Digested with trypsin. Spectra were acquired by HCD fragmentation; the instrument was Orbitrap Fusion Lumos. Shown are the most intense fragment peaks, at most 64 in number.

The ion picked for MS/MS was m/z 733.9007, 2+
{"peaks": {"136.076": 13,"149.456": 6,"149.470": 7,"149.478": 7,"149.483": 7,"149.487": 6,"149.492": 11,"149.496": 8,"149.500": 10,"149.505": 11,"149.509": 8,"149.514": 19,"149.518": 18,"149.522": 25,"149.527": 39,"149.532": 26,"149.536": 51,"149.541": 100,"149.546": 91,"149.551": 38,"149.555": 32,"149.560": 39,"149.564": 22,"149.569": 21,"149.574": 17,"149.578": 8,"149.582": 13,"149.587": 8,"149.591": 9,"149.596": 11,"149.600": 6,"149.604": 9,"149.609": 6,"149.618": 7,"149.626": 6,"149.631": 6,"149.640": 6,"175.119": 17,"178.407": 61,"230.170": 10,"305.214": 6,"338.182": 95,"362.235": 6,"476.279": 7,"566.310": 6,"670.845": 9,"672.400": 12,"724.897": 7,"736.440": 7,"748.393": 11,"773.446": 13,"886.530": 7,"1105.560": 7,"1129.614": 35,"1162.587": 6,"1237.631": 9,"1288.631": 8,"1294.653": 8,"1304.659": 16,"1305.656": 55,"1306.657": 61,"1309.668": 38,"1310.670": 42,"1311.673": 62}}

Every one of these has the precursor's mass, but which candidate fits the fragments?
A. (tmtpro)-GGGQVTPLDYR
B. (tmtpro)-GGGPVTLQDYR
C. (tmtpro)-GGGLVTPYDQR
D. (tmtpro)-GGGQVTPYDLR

Which one? B, (tmtpro)-GGGPVTLQDYR. Totals of matched b and y ions: 6 for A, 9 for B, 5 for C and 4 for D.

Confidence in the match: almost certain, 99%
Annotated peaks: 136.076 immonium Y, 175.119 y1, 305.214 cleaved tag, 338.182 y2, 362.235 b1, 476.279 b3, 672.400 b5, 724.897 precursor-18^2+, 773.446 b6, 886.530 b7, 1105.560 y10, 1129.614 b9